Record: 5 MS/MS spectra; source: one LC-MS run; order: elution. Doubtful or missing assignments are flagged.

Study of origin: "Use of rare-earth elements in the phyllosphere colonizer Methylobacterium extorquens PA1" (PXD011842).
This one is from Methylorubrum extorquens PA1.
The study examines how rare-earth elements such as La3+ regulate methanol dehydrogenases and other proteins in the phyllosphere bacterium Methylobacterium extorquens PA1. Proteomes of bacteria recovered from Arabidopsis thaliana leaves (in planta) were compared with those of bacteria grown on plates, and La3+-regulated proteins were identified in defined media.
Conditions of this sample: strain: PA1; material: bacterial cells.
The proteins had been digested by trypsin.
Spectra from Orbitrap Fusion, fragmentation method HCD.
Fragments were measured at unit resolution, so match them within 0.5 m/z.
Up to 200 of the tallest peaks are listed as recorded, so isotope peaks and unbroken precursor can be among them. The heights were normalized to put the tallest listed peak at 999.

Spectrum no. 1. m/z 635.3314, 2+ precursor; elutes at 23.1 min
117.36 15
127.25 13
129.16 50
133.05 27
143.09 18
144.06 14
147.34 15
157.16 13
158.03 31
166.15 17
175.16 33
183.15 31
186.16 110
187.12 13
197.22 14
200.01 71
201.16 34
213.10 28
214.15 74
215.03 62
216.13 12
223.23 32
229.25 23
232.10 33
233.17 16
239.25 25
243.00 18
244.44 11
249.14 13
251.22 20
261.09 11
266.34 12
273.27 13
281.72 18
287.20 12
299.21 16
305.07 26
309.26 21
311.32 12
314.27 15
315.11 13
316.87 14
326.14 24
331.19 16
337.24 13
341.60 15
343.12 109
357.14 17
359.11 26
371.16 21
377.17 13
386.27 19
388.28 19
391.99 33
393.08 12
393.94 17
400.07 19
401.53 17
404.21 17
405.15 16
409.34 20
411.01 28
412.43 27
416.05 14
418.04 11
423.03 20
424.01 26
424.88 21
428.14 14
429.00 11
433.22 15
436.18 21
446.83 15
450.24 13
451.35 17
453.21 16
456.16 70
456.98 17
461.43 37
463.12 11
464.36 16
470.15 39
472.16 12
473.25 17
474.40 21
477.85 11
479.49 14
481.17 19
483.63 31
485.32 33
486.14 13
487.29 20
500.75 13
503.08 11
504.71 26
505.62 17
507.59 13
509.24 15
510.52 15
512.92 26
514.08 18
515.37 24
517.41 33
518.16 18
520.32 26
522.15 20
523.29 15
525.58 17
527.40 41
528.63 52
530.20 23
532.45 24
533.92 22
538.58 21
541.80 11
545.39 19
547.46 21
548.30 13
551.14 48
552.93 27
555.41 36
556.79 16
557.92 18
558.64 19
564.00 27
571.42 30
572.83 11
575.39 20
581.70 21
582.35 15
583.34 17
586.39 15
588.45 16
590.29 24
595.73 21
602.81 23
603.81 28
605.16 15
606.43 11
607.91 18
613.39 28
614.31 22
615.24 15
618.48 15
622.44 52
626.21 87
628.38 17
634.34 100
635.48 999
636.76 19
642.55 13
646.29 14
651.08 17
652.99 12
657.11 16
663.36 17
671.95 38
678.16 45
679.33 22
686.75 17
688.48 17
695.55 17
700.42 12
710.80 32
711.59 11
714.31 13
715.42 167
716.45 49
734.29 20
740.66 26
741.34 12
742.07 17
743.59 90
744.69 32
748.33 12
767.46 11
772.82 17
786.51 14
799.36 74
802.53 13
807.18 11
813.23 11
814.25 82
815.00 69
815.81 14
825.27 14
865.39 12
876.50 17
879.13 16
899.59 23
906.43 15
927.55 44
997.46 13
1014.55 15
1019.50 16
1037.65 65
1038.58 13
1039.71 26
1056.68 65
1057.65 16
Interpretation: [Carbamidomethyl]-GVELVSTGGTHR, 75%
Precursor neutral mass: 1268.648 Da
Ion assignments:
* 715.42 = y7+
* 186.16 = a2+
* 343.12 = b3+
* 743.59 = b7+
* 626.21 = p-H2O++
* 814.25 = y8+
* 214.15 = b2+
* 456.16 = b4+
* 1056.68 = y10+
* 716.45 = y7+ 13C
* 927.55 = y9+
* 470.15 = y4+
* 555.41 = b5+
* 175.16 = y1+
* 744.69 = b7+ 13C
* 456.98 = b4+ 13C
* 628.38 = y6+
* 1057.65 = y10+ 13C
* 642.55 = b6+
* 157.16 = y1-H2O+

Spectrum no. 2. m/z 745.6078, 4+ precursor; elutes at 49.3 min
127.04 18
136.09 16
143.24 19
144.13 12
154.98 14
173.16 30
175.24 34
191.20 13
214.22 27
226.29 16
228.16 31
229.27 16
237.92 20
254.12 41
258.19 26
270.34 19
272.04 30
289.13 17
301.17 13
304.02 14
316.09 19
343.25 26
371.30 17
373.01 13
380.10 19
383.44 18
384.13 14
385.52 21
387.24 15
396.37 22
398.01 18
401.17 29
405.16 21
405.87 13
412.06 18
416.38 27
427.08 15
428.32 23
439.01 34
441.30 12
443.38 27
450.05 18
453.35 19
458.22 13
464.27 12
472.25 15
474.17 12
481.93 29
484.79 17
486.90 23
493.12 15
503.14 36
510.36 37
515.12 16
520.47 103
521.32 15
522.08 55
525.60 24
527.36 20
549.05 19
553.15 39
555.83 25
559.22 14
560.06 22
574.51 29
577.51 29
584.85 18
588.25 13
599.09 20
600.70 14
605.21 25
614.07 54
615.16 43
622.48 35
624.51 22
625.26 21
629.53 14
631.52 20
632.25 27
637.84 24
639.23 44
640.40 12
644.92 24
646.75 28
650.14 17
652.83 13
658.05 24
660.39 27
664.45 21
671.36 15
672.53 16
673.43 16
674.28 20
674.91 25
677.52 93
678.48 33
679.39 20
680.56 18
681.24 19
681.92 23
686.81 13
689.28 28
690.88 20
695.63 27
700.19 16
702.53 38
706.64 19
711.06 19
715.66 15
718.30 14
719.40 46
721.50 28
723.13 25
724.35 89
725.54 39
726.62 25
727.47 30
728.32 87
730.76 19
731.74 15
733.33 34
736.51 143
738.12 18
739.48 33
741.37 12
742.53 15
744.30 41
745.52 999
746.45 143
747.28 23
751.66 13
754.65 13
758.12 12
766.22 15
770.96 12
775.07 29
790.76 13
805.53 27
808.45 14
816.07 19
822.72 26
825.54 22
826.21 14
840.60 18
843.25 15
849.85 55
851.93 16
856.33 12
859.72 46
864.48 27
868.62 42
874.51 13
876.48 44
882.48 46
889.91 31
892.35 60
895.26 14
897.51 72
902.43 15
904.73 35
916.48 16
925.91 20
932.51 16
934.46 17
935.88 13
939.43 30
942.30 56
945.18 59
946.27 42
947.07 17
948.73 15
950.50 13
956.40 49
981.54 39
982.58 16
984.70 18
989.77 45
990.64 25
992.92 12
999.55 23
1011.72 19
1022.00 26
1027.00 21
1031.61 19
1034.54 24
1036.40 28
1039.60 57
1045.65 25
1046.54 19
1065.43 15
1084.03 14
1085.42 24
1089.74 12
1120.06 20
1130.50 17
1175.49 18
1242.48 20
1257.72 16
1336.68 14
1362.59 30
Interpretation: ISAVQK[Carbamyl]DENGADKQVNSIYMMSHSGAR, 50% or ISAVQKDENGADK[Carbamyl]QVNSIYMMSHSGAR, 35%
Same sequence; the site is what is uncertain.
Precursor neutral mass: 2978.402 Da
Ion assignments (first sequence):
* 520.47 = y9++
* 677.52 = y12++
* 1039.60 = y9+
* 956.40 = y26+++
* 876.48 = y8+
* 175.24 = y1+
* 527.36 = y5+
* 371.30 = b4+
* 136.09 = Y immonium

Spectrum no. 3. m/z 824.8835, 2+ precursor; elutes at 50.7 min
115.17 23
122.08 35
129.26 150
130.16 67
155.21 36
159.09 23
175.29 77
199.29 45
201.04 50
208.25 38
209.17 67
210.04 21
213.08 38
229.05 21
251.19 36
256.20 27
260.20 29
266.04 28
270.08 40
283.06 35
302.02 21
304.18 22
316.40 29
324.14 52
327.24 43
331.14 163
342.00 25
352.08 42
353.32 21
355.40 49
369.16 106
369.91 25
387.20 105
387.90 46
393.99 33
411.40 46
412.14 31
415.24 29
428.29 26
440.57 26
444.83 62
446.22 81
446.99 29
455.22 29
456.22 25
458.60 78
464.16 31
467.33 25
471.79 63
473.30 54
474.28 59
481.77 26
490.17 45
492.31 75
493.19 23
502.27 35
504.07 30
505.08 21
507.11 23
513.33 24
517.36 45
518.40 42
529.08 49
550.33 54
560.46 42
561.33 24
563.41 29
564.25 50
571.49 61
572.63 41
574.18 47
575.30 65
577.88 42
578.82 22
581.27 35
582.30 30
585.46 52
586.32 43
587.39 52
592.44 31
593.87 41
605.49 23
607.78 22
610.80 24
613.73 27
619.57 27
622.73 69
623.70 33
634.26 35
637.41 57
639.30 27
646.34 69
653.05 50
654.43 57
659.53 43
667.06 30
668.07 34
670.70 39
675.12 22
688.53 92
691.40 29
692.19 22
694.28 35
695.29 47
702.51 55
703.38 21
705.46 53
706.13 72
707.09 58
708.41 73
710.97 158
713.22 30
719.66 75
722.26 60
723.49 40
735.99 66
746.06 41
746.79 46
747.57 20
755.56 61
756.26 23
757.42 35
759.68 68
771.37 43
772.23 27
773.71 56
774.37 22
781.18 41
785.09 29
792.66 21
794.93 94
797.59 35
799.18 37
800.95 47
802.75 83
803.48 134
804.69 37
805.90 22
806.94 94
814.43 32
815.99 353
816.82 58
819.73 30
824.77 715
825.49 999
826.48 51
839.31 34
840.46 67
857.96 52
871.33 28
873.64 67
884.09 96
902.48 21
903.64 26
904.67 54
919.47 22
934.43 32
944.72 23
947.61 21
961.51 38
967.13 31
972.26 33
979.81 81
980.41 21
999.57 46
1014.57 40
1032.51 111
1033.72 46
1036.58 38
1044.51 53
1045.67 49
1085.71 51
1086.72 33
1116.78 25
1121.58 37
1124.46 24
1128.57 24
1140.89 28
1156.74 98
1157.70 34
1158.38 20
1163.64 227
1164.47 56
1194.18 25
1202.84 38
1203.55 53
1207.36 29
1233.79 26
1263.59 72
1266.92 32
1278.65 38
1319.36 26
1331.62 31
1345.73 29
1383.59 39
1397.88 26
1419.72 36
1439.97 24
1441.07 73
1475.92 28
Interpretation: EVSAVMAFC[Carbamidomethyl]HAN[Deamidated]GVR, 99%
Precursor neutral mass: 1647.752 Da
Residues whose order the peaks leave open: E1-V2, S3-A4, G13-V14
Ion assignments:
* 815.99 = p-H2O++
* 1163.64 = y10+
* 331.14 = y3+
* 710.97 = y13++
* 1032.51 = y9+
* 369.16 = b4-H2O+
* 387.20 = b4+
* 688.53 = b7+ or b13++
* 446.22 = y4+
* 175.29 = y1+
* 654.43 = y6+
* 1164.47 = y10+ 13C
* 1203.55 = b11+
* 201.04 = a2+
* 517.36 = y5+
* 961.51 = y8+
* 814.43 = y7+
* 256.20 = y2-H2O+
* 428.29 = y4-H2O+
* 229.05 = b2+

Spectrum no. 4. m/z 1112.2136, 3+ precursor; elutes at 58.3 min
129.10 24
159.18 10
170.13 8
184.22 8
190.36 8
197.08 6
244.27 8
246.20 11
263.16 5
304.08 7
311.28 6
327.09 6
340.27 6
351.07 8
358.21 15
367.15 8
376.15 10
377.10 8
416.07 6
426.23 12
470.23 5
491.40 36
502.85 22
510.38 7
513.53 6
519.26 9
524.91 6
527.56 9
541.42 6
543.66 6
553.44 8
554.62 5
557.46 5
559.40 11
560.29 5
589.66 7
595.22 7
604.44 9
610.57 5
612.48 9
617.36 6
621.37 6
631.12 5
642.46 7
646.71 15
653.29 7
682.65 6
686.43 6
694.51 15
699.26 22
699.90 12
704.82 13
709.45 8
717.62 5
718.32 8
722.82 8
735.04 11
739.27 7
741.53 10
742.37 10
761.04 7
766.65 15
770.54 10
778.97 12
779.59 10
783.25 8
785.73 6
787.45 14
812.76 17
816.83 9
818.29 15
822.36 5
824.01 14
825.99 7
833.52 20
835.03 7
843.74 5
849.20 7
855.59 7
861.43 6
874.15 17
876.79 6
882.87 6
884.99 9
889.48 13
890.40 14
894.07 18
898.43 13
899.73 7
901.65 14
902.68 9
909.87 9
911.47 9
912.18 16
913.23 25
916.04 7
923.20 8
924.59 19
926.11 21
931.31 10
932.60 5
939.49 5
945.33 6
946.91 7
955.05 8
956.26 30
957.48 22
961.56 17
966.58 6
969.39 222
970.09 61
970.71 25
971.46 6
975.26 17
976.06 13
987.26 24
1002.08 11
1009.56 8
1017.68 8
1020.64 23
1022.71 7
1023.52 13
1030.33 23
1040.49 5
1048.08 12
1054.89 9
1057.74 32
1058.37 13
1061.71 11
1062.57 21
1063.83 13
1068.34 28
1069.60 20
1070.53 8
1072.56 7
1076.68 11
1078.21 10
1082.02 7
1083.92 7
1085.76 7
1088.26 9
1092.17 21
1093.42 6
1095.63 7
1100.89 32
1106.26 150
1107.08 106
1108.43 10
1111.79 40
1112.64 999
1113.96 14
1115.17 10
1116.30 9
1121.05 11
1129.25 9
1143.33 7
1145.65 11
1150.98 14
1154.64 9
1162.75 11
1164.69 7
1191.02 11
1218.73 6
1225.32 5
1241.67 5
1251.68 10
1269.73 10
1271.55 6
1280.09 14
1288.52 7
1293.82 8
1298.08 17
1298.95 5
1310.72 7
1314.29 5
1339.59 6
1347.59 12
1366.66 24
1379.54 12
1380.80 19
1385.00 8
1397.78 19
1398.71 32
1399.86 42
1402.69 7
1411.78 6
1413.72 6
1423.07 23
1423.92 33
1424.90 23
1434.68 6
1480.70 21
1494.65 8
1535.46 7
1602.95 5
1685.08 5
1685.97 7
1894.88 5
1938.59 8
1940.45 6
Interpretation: GVLGVTDRPNVSIDFNHDPHSSTFHLDQTK as its M+1 isotope, 60%
Precursor neutral mass: 3333.619 Da (M+1 peak)
Ion assignments:
* 969.39 = b18++
* 1106.26 = p-H2O+++
* 970.09 = y25+++
* 491.40 = y4+
* 1423.92 = b14+
* 956.26 = y16++
* 1424.90 = b14+ 13C
* 699.26 = y12++
* 1397.78 = y12+
* 426.23 = b5+
* 1076.68 = y9+
* 741.53 = y6+
* 376.15 = y3+
* 604.44 = y5+
* 1009.56 = b10+
* 642.46 = b7+

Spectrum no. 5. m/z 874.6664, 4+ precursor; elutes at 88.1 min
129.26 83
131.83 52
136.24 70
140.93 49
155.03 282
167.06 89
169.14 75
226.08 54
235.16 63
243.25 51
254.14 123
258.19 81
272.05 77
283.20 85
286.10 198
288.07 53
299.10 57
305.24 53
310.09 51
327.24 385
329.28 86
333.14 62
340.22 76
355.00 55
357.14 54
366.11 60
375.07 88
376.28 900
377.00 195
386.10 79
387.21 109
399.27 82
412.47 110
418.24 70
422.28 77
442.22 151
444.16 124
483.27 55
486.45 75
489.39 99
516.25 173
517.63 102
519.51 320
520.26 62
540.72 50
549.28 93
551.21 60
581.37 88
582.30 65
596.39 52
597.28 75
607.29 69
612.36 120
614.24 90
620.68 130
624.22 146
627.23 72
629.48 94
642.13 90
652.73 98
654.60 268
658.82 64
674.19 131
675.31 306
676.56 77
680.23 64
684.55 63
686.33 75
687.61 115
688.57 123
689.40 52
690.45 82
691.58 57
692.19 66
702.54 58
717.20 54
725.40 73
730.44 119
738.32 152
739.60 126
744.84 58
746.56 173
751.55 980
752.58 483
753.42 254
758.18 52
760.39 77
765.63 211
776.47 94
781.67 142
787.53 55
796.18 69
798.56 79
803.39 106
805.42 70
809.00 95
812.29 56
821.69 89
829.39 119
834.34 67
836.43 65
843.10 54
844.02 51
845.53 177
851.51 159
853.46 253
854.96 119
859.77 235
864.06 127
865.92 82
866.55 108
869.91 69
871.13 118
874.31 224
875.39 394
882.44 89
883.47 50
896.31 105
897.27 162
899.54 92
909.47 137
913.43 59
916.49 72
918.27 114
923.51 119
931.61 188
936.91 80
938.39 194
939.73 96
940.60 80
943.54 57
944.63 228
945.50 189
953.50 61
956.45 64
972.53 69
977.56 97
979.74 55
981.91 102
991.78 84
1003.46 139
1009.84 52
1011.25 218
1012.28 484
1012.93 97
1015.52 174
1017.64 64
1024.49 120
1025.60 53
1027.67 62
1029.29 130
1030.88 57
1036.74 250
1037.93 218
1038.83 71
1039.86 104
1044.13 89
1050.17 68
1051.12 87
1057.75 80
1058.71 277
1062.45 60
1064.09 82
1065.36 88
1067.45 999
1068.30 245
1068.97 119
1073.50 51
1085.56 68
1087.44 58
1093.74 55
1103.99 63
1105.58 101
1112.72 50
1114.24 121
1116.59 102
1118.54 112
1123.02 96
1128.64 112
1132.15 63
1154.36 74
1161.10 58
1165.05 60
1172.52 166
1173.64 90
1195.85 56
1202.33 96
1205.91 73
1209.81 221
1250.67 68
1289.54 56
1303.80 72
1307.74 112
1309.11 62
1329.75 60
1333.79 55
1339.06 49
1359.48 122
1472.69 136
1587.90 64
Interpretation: GDFTQSWYDHPRDDAILDPNDPGMPPLVGLR as its M+1 isotope, 95%
Precursor neutral mass: 3494.636 Da (M+1 peak)
Residues whose order the peaks leave open: G1-Q5, S6-R12, D13-I16, P19-D21, P26-R31
Ion assignments:
* 1067.45 = b18++
* 751.55 = y7+
* 376.28 = y7++
* 752.58 = y7+ 13C
* 327.24 = y3-H2O+
* 654.60 = y6+
* 1036.74 = y10+
* 1003.46 = y19++
* 1472.69 = b12-H2O+
* 739.60 = y14++
* 939.73 = y9+
* 549.28 = b5+
* 882.44 = y8+
* 136.24 = Y immonium
* 796.18 = y15++
* 883.47 = y8+ 13C